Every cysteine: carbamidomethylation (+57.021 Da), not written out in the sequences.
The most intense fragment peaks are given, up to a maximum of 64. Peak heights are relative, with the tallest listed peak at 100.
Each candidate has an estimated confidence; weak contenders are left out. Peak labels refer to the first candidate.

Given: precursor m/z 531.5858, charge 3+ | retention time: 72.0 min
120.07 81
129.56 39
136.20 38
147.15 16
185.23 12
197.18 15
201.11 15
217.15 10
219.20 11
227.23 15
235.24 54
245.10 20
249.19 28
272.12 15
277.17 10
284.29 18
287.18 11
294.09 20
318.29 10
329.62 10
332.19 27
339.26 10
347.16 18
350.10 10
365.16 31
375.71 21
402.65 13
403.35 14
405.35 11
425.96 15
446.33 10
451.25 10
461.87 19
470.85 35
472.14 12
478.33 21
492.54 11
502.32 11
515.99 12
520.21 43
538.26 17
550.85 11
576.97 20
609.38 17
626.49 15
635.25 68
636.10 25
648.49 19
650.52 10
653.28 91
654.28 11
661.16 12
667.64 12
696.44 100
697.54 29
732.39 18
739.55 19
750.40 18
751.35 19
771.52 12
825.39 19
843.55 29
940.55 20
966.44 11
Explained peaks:
- 147.15: y1
- 294.09: y2
- 365.16: y3
- 478.33: y4
- 609.38: y5
- 696.44: y6
- 843.55: y7
- 940.55: y8
- 470.85: y8^2+
- 235.24: b2
- 451.25: b4
- 538.26: b5
- 653.28: b6
- 750.40: b7
- 375.71: b7^2+
- 650.52: b12^2+
- 277.17: y2-NH3
- 520.21: b5-H2O
- 635.25: b6-H2O
- 120.07: F immonium
- 636.10: b6-H2O iso1
- 654.28: b6 iso1
- 697.54: y6 iso1
Candidate sequences:
- HPTDSDPFSMLAFK (confidence 99%)
Modifications: none | Elemental formula: C72H105N17O22S | Intensity explained: 54% | Bond coverage: 11 of 13 | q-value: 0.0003 | Protein: Elongation factor G (fusA, A9W4P8) | Location: 302-315 | Precursor neutral mass: 1591.736 Da

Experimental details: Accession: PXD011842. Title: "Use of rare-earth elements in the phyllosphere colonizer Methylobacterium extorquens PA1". Biological source: Methylorubrum extorquens PA1. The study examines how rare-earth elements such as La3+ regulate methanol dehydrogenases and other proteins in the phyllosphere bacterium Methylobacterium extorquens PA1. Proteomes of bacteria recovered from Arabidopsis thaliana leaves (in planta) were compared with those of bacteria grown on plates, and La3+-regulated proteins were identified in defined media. Sample details: strain: PA1; material: bacterial cells. Digestion: trypsin. The instrument in this experiment was Orbitrap Fusion; ions were fragmented by HCD. Expect fragment mass errors of up to 0.5 m/z.